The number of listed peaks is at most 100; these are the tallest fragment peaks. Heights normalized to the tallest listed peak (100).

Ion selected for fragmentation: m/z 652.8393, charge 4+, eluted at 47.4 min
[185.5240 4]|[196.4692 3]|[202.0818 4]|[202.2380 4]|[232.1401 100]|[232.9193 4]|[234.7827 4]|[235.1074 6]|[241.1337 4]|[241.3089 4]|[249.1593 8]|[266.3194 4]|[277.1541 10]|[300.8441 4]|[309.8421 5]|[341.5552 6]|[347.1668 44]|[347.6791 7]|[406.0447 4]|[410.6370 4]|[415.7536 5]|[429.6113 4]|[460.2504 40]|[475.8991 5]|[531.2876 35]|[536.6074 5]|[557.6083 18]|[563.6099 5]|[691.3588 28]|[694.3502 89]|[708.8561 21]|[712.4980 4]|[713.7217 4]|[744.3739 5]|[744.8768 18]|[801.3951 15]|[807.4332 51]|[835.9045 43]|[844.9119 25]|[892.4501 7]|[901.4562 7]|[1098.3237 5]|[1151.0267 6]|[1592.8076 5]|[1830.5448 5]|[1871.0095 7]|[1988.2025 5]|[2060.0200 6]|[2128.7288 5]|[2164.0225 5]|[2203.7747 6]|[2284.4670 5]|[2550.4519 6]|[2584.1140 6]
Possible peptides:
1. KNAMFVPHYTLNANSIIYALN[+0.9840]GR - 99%
Theoretical neutral mass: 2607.3268 Da
Mass error: +0.5 ppm
Intensity explained: 75%
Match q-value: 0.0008
Protein's organism: Glycine max
Neutral mass: 2607.328 Da
Ion assignments: [(202.0818, "int NS"), (232.1401, "y_2"), (235.1074, "int YA"), (249.1593, "int IY-CO"), (277.1541, "int IY"), (347.1668, "y_3"), (347.6791, "y_6 2+"), (460.2504, "y_4"), (531.2876, "y_5"), (563.6099, "b_15 3+"), (691.3588, "b_6"), (694.3502, "y_6"), (708.8561, "b_12 2+"), (744.3739, "b_13 2+"), (801.3951, "b_14 2+"), (807.4332, "y_7"), (835.9045, "b_15-H2O 2+"), (844.9119, "b_15 2+"), (892.4501, "b_16-H2O 2+"), (901.4562, "b_16 2+"), (2060.0200, "b_18-H2O")]

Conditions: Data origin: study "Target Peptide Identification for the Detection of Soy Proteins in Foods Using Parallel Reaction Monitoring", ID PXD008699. Taxon: Glycine max. Recorded for this sample: material: seed (soy ingredient); extract: Tris-HCl urea DTT PVPP buffer, tryptic digest. Peptides were produced with trypsin as the protease. Spectra were acquired by HCD fragmentation; the instrument was Q Exactive.